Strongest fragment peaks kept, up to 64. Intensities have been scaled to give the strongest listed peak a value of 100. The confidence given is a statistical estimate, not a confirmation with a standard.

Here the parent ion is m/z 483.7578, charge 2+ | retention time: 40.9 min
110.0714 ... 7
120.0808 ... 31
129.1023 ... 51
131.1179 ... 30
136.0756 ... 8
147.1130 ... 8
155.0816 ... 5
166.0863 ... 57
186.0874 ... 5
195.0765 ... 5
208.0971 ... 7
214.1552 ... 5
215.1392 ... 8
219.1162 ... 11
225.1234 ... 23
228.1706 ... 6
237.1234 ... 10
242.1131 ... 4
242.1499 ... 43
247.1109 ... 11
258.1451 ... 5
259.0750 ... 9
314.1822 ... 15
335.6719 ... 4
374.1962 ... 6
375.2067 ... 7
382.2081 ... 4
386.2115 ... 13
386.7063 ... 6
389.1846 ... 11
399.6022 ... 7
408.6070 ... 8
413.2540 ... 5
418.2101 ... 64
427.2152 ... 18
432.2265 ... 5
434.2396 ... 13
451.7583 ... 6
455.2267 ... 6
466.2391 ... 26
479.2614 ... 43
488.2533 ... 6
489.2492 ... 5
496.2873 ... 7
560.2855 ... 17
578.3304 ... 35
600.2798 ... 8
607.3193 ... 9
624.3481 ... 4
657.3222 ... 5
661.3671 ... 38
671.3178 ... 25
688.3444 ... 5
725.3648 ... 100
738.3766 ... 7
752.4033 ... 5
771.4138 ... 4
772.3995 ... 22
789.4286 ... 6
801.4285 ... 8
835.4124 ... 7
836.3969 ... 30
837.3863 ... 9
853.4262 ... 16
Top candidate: IQM[Oxidation]VKGGAF
Confidence: high
Other possibilities: -
Mods: oxidation on M3
Chemical formula: C43H71N11O12S
Precursor error: +0.6 ppm
Source protein: EH domain-containing protein 3 (EHD3, Q9NZN3)
Residues: 406-414
Protein's organism: Homo sapiens
Observed mass: 965.501 Da
Peak labels:
110.0714 ... 7 = unknown
120.0808 ... 31 = imm F
129.1023 ... 51 = unknown
131.1179 ... 30 = unknown
136.0756 ... 8 = unknown
147.1130 ... 8 = unknown
155.0816 ... 5 = unknown
166.0863 ... 57 = y1
186.0874 ... 5 = internal GGA
195.0765 ... 5 = unknown
208.0971 ... 7 = unknown
214.1552 ... 5 = a2
215.1392 ... 8 = unknown
219.1162 ... 11 = internal M[Oxidation]V-CO
225.1234 ... 23 = b2-NH3
228.1706 ... 6 = internal VK
237.1234 ... 10 = y2
242.1131 ... 4 = unknown
242.1499 ... 43 = b2
247.1109 ... 11 = internal M[Oxidation]V
258.1451 ... 5 = unknown
259.0750 ... 9 = unknown
314.1822 ... 15 = internal KGGA
335.6719 ... 4 = unknown
374.1962 ... 6 = unknown
375.2067 ... 7 = internal M[Oxidation]VK
382.2081 ... 4 = unknown
386.2115 ... 13 = unknown
386.7063 ... 6 = unknown
389.1846 ... 11 = b3
399.6022 ... 7 = unknown
408.6070 ... 8 = unknown
413.2540 ... 5 = unknown
418.2101 ... 64 = unknown
427.2152 ... 18 = y8 2+
432.2265 ... 5 = internal M[Oxidation]VKG
434.2396 ... 13 = unknown
451.7583 ... 6 = p-CH4SO 2+
455.2267 ... 6 = unknown
466.2391 ... 26 = unknown
479.2614 ... 43 = y5
488.2533 ... 6 = b4
489.2492 ... 5 = unknown
496.2873 ... 7 = unknown
560.2855 ... 17 = unknown
578.3304 ... 35 = y6
600.2798 ... 8 = unknown
607.3193 ... 9 = unknown
624.3481 ... 4 = unknown
657.3222 ... 5 = unknown
661.3671 ... 38 = y7-CH4SO
671.3178 ... 25 = unknown
688.3444 ... 5 = unknown
725.3648 ... 100 = y7
738.3766 ... 7 = unknown
752.4033 ... 5 = unknown
771.4138 ... 4 = unknown
772.3995 ... 22 = unknown
789.4286 ... 6 = y8-CH4SO
801.4285 ... 8 = b8
835.4124 ... 7 = unknown
836.3969 ... 30 = y8-NH3
837.3863 ... 9 = unknown
853.4262 ... 16 = y8

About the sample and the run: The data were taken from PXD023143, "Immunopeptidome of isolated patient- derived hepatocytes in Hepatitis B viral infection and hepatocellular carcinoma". Origin (species): Homo sapiens. Sample conditions: extract: HLA-I bound peptides (immunoprecipitation). There was no protease digestion in this experiment. For these measurements the instrument was Orbitrap Fusion Lumos and fragmentation was done by HCD.